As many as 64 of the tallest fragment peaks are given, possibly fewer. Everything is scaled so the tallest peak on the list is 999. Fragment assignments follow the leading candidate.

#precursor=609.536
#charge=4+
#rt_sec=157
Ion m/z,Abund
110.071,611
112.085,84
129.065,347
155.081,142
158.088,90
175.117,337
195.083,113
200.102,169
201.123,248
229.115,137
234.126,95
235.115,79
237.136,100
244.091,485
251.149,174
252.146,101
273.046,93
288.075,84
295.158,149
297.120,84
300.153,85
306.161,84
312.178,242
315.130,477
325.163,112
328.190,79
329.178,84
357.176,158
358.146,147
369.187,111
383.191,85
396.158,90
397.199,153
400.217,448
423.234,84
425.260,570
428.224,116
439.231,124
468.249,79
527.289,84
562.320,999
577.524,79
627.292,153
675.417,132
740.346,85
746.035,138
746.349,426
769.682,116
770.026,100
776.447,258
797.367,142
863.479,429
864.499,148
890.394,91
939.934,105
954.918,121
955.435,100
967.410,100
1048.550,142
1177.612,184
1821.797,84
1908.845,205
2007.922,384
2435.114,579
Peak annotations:
110.071	imm H
129.065	b2+
175.117	y1+
200.102	b3+
244.091	internal-EN
251.149	internal-IH
297.120	b4-H2O+
300.153	internal-ADI
312.178	y2+
315.130	b4+
357.176	internal-GADI
423.234	y7-H2O++
425.260	y3+
439.231	internal-STIH
527.289	b6+
562.320	y4+
675.417	y5+
769.682	y18+++
776.447	y6+
863.479	y7+
954.918	y14++
1048.550	y9+
1177.612	y10+
1821.797	y13+
1908.845	y14+
2007.922	y15+
2435.114	precursor+
Top hit: AGADIVSVHC[+305.0682]ENASTIHLHR [85%]
Backbone bonds with an ion: 15 of 19 | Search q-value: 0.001 | Residues the ladder does not order: A1-G2, V8-C10, N12-A13

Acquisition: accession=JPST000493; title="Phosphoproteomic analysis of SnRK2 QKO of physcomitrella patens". The sample: organism: Physcomitrella patens. Peptides were produced with trypsin as the protease. MS instrument: TripleTOF 5600.